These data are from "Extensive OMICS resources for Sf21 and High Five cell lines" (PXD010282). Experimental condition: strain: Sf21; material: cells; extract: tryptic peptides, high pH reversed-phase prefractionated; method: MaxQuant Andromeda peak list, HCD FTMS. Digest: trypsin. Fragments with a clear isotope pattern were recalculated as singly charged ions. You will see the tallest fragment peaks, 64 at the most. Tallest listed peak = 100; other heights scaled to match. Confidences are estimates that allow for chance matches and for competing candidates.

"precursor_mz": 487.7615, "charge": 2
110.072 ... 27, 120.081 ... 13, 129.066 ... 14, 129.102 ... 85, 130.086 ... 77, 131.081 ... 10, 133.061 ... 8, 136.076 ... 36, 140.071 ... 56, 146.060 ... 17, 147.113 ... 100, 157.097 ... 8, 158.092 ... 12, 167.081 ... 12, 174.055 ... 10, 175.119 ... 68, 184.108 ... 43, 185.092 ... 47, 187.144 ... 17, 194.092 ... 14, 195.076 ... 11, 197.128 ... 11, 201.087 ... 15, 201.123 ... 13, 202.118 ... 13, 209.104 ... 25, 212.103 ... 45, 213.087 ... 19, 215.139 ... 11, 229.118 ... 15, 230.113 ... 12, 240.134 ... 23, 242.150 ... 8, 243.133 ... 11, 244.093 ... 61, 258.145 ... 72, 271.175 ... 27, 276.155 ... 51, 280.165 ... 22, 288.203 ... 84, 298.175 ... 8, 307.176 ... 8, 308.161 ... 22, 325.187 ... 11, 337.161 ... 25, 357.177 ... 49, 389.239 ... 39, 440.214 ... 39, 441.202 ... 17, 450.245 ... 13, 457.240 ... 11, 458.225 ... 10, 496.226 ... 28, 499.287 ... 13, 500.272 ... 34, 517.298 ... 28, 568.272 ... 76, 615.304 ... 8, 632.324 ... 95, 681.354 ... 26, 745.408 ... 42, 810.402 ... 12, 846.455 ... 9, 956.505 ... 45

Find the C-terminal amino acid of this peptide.
Lysine, symbol K.

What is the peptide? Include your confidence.
QTIDQLEK
Probability: 0.99
Next best: none

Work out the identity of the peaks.
  147.113 y1
  276.155 y2
  389.239 y3
  517.298 y4
  632.324 y5
  745.408 y6
  846.455 y7
  230.113 b2
  458.225 b4
  129.102 y1-H2O
  130.086 y1-NH3
  258.145 y2-H2O
  499.287 y4-H2O
  500.272 y4-NH3
  615.304 y5-NH3
  212.103 b2-H2O
  213.087 b2-NH3
  325.187 b3-H2O
  440.214 b4-H2O
  441.202 b4-NH3
  568.272 b5-H2O
  681.354 b6-H2O
  810.402 b7-H2O
  202.118 a2
  187.144 int. TI-CO
  197.128 int. TI-H2O
  201.123 int. ID-CO
  215.139 int. TI
  229.118 int. ID
  242.150 int. QL
  243.133 int. LE
  244.093 int. DQ
  357.177 int. IDQ